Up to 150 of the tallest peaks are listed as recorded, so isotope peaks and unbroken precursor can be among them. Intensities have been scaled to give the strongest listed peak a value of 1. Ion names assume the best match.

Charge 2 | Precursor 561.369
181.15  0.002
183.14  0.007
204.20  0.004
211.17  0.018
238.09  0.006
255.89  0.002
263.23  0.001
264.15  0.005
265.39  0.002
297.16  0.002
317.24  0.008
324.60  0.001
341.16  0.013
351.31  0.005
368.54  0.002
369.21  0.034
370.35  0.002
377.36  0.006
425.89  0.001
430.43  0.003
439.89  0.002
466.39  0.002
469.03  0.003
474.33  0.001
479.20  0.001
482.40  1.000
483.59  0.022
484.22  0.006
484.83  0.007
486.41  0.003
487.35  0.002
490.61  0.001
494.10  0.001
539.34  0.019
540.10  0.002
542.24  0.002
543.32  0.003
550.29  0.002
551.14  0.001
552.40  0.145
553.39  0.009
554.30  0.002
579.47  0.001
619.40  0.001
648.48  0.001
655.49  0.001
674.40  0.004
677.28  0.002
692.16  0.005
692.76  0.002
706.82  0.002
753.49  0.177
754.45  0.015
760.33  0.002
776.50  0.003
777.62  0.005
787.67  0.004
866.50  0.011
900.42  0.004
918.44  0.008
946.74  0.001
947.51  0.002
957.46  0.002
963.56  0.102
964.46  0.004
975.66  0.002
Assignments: 753.49: y7, 963.56: y9, 482.40: y9^2, 369.21: b4, 552.40: precursor-H2O^2, 370.35: b4+i, 754.45: y7+i, 964.46: y9+i
Candidate: GTPLPLILLGK
Assignment confidence: 90%
Runners-up: none in contention
Theoretical neutral mass: 1120.7220 Da; Explained intensity: 86%; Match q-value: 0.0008; Neutral mass: 1120.723 Da; Residues the ladder does not order: G1-T2, P3-L4, P5-K11

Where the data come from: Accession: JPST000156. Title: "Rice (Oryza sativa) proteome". Origin (species): Oryza sativa. Cleaved with trypsin. Instrument used: LTQ Orbitrap. Fragment masses are of low resolution, good to about 0.5 m/z.